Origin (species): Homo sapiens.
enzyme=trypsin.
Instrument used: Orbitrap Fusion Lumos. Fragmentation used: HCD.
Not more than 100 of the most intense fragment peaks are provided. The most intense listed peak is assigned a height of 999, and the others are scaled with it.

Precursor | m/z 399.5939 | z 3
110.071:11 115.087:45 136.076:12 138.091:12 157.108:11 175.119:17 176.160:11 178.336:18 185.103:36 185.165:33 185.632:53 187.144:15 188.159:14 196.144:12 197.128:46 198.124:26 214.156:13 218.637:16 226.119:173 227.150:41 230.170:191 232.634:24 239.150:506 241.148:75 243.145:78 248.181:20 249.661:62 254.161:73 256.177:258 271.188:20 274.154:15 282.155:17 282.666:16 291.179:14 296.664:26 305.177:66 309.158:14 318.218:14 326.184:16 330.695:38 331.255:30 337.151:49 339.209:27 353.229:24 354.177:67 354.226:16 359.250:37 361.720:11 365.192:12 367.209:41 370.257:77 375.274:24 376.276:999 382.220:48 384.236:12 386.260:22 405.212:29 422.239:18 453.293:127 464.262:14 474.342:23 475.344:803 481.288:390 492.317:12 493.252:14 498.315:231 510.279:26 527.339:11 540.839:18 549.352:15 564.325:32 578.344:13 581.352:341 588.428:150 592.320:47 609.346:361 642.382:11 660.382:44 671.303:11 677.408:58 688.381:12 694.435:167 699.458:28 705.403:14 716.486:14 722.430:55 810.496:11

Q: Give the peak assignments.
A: 376.276 [y1] | 475.344 [y2] | 588.428 [y3] | 716.486 [y4] | 549.352 [y7²⁺] | 256.177 [b2] | 353.229 [b3] | 481.288 [b4] | 241.148 [b4²⁺] | 609.346 [b5] | 305.177 [b5²⁺] | 722.430 [b6] | 361.720 [b6²⁺] | 359.250 [y1-NH3] | 699.458 [y4-NH3] | 540.839 [y7-NH3²⁺] | 239.150 [b2-NH3] | 464.262 [b4-NH3] | 232.634 [b4-NH3²⁺] | 592.320 [b5-NH3] | 296.664 [b5-NH3²⁺] | 705.403 [b6-NH3] | 453.293 [a4] | 581.352 [a5] | 694.435 [a6] | 198.124 [internal-PQ-CO] | 226.119 [internal-PQ] | 254.161 [internal-RP] | 354.177 [internal-PQQ] | 382.220 [internal-RPQ] | 510.279 [internal-RPQQ] | 230.170 [tag ion]

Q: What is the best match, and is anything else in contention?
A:
  VRPQQLVK(+229.16) [99%]

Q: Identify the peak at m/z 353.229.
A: m/z 353.229 = b3; the first 3 residues (VRP), charge 1+.

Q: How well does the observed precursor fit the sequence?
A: The calculated value is m/z 399.5941, and the resulting error is -0.4 ppm.